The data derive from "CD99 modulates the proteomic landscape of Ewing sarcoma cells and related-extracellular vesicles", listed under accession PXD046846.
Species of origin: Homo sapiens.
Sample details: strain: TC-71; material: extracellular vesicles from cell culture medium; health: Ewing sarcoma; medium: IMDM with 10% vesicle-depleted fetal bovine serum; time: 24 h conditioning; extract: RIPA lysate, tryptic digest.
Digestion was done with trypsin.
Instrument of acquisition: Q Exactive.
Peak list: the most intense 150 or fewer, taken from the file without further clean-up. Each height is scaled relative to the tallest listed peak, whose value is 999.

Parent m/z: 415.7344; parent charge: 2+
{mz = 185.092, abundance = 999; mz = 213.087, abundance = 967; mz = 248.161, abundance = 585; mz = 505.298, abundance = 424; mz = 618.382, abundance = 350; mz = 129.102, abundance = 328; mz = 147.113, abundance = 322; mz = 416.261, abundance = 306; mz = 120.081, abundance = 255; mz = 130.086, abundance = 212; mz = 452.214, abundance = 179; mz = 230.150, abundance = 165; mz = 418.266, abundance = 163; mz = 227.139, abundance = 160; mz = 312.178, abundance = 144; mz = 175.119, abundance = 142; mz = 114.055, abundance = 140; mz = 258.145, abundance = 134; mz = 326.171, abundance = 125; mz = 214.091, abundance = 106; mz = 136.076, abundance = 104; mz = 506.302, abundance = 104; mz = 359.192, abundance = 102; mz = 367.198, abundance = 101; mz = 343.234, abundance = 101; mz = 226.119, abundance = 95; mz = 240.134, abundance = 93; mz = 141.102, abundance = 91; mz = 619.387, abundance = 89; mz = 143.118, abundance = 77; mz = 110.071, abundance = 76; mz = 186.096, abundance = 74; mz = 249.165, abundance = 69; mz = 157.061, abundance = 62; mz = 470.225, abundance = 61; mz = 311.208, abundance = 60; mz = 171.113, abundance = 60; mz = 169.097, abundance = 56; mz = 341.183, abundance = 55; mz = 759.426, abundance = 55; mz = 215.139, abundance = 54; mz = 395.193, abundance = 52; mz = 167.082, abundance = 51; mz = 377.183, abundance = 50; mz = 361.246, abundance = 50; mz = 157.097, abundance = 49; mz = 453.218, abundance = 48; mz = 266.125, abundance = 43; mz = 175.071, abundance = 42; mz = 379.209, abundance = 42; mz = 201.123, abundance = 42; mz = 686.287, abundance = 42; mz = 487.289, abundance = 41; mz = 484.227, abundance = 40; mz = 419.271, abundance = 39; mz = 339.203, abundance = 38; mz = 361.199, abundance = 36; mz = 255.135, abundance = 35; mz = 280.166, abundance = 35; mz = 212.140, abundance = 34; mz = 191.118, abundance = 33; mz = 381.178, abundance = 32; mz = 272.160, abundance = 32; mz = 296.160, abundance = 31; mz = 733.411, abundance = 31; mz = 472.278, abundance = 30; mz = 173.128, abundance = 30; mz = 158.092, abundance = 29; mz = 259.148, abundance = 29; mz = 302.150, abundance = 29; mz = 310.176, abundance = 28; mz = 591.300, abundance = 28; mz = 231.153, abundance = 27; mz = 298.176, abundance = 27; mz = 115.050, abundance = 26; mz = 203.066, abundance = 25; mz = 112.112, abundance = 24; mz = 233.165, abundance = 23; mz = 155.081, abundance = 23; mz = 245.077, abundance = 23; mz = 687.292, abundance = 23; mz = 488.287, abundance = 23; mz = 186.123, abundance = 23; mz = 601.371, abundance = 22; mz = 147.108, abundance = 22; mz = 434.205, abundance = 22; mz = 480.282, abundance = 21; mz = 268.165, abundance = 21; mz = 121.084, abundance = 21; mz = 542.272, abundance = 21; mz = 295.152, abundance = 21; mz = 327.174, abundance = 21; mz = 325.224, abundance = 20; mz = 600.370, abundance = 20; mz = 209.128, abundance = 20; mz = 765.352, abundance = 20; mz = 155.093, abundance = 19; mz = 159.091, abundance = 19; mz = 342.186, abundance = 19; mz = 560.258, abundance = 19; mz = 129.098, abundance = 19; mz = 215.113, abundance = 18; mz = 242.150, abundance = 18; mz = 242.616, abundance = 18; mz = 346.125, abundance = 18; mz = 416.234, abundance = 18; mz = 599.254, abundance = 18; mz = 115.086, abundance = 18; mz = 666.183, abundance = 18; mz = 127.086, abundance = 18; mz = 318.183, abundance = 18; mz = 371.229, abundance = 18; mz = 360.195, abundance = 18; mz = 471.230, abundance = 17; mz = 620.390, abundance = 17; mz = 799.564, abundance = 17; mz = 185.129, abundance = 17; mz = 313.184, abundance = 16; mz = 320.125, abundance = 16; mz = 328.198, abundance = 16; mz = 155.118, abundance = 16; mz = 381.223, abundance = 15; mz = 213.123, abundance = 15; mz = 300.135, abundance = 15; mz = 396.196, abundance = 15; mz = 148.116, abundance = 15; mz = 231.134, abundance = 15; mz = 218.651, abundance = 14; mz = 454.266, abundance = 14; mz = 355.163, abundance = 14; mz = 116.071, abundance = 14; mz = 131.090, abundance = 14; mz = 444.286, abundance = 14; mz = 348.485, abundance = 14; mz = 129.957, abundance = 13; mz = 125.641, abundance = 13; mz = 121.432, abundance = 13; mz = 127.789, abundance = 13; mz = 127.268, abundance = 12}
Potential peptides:
  [+26.0157]-ADLSGITK | 0.90
Modifications: an acetaldehyde adduct on the N-terminus; Calculated mass: 829.4545 Da; Intensity explained: 64%; Cleavages seen: 7 of 7; Neutral mass: 829.454 Da; Residues the ladder does not order: none
Peaks accounted for: y1-H2O (129.102), y1-NH3 (130.086), y1-NH3 13C (131.090), int GI-CO (143.118), y1 (147.113), y1 13C (148.116), int GI (171.113), a2 (185.092), a2 13C (186.096), y4-NH3^2 (201.123), b2 (213.087), b2 13C (214.091), int IT (215.139), y2-H2O (230.150), y2-NH3 (231.134), y2-H2O 13C (231.153), int LSG-H2O (240.134), y2 (248.161), y2 13C (249.165), int LSG (258.145), int LSG 13C (259.148), int GIT (272.160), a3 (298.176), b3 (326.171), b3 13C (327.174), y3-H2O (343.234), int SGIT (359.192), int SGIT 13C (360.195), y3 (361.246), int LSGI (371.229), b4-H2O (395.193), b4-H2O 13C (396.196), y4 (418.266), y4 13C (419.271), b5-H2O (452.214), b5-H2O 13C (453.218), b5 (470.225), b5 13C (471.230), y5-H2O (487.289), y5 (505.298), y5 13C (506.302), y6-H2O (600.370), y6 (618.382), y6 13C (619.387), y6 13C2 (620.390), y7 (733.411)